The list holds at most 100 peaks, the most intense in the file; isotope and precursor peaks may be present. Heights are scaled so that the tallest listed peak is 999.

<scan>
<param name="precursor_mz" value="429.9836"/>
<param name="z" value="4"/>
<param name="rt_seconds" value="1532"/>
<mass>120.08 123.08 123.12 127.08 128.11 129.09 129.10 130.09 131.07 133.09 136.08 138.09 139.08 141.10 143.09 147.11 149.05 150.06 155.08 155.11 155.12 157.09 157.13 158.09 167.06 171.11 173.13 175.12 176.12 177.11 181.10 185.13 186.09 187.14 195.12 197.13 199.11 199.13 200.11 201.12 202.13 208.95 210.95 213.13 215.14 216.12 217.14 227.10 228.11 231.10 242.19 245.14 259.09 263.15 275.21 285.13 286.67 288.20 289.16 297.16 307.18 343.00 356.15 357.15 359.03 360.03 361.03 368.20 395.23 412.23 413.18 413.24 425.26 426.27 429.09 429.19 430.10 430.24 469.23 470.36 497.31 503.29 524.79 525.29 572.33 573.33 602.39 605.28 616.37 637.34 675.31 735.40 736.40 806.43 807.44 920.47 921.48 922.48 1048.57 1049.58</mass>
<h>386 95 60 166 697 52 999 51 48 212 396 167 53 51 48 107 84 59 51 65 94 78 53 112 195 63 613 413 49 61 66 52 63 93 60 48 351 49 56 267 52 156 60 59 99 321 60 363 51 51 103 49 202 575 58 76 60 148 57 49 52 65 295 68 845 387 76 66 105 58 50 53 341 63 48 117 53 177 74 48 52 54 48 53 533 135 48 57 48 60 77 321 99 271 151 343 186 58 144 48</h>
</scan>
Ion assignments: 173.13 a2; 572.33 y4; 175.12 y1; 136.08 Imm-Y; 120.08 Imm-F; 920.47 y7; 425.26 y3; 735.40 y5; 356.15 int(PEE); 806.43 y6; 201.12 b2; 921.48 y7 isotope; 807.44 y6 isotope; 288.20 y2; 1048.57 y8; 573.33 y4 isotope; 158.09 y1-NH3; 736.40 y5 isotope; 469.23 int(PEEI); 357.15 int(PEE) isotope; 368.20 y5++; 426.27 y3 isotope; 637.34 y10-NH3++; 286.67 y4++; 213.13 y3++; 922.48 y7 2nd isotope; 525.29 y8++ isotope; 176.12 y1 isotope; 524.79 y8++
Best hit: VTPEEIKNAYFHIR (99%)
Modifications: none | Mass error: +3.4 ppm | Intensity explained: 38% | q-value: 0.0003 | Protein's organism: Nitrospira moscoviensis | Neutral mass: 1715.905 Da

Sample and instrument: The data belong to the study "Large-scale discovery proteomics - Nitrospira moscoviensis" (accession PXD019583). Material from Nitrospira moscoviensis was analysed. Experimental condition: strain: M-1; genome: NZ_CP011801.1; material: cells; medium: NOB mineral salts medium with nitrite; setting: membrane bioreactor, steady state; extract: membrane protein fraction (DDM solubilised). For digestion, trypsin was used. The data come from Q Exactive.